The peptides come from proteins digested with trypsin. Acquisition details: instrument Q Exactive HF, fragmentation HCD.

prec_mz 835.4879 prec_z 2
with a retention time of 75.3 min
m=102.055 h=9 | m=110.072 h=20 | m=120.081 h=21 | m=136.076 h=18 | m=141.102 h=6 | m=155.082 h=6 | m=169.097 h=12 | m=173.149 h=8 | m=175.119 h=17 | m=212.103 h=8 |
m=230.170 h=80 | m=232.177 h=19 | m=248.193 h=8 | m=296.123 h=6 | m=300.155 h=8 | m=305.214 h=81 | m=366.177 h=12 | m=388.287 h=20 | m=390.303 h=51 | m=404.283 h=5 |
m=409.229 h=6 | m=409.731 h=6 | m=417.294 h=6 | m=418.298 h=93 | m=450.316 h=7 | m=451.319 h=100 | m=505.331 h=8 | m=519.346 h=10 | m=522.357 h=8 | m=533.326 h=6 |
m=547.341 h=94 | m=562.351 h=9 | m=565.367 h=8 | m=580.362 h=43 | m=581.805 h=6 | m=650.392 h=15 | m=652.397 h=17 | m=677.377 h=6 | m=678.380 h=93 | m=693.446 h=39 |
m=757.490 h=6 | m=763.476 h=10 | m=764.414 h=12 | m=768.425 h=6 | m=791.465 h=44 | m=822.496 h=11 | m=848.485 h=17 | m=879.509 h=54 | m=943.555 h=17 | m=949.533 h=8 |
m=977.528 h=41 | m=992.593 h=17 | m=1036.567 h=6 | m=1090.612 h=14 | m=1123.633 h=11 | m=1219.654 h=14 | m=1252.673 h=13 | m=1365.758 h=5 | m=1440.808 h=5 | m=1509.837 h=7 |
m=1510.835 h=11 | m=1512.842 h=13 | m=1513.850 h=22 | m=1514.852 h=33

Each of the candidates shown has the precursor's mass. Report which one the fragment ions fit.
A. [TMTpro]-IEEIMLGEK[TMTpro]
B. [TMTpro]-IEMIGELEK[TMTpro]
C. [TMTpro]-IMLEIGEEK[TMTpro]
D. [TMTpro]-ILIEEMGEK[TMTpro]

Answer: B

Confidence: 0.99
Assignments:
imm. E 102.055
internal IGE 300.155
intact tag 305.214
a1 390.303
b1 418.298
y1 451.319
a2 519.346
b2 547.341
y2-H2O 562.351
y2 580.362
a3 650.392
b3 678.380
y3 693.446
b4 791.465
b5 848.485
y5 879.509
a6 949.533
b6 977.528
y6 992.593
b7 1090.612
y7 1123.633
b8 1219.654
y8 1252.673